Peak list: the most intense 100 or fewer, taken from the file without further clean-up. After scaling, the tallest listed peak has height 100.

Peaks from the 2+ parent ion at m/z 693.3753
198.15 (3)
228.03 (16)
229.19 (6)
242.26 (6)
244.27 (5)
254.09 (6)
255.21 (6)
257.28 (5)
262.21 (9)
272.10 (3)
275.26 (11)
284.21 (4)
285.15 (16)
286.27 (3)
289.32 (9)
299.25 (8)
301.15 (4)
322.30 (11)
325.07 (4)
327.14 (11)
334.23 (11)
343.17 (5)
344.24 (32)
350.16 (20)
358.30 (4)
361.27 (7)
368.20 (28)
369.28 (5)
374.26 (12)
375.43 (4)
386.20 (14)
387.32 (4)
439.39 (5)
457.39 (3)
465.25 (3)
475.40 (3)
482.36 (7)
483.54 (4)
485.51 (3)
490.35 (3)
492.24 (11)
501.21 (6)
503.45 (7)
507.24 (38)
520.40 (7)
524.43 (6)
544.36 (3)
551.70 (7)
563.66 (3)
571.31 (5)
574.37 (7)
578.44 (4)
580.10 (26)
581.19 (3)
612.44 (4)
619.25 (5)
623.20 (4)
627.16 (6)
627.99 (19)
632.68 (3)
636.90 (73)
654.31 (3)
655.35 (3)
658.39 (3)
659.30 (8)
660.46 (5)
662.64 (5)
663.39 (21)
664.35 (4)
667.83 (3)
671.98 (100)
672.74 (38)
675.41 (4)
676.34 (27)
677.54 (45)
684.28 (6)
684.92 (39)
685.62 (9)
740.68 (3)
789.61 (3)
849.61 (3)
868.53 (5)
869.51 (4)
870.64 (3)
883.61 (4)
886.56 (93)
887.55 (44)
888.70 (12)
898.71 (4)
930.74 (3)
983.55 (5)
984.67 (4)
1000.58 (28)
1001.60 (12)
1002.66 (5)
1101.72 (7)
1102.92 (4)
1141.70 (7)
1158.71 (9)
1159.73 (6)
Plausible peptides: {"[Carbamyl]-ALGTNPTNAEVKK": "85%"}
Modified residues: carbamylation on the N-terminus; Monoisotopic mass: 1384.7310 Da; Error: +3.6 ppm; Share of listed intensity explained: 31%; Bond coverage: 8 of 12; Source protein: Myosin light chain 1/3, skeletal muscle isoform (Myl1, P05977); Organism: Mus musculus
Interpreted peaks:
228.03 b2
275.26 y2
285.15 b3
358.30 a4
368.20 b4-H2O
369.28 b4-H2O iso1
374.26 y3
375.43 y3 iso1
386.20 b4
387.32 b4 iso1
503.45 y4
574.37 y5
580.10 y11 2+
868.53 y8-H2O
886.56 y8
887.55 y8 iso1
983.55 y9-NH3
984.67 y9-NH3 iso1
1000.58 y9
1001.60 y9 iso1
1158.71 y11
1159.73 y11 iso1

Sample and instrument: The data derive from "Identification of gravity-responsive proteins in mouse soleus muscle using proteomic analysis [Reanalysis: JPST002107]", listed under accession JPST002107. Derived from Mus musculus. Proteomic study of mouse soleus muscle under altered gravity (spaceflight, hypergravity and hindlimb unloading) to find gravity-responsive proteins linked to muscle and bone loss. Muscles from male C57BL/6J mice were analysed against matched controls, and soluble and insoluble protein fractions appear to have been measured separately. Sample conditions: strain: C57BL/6J; material: soleus muscle; treatment: spaceflight. Proteins were proteolysed with trypsin. The mass spectrometer used for acquisition was LTQ Orbitrap Elite. Fragment m/z values are accurate only to about 0.5.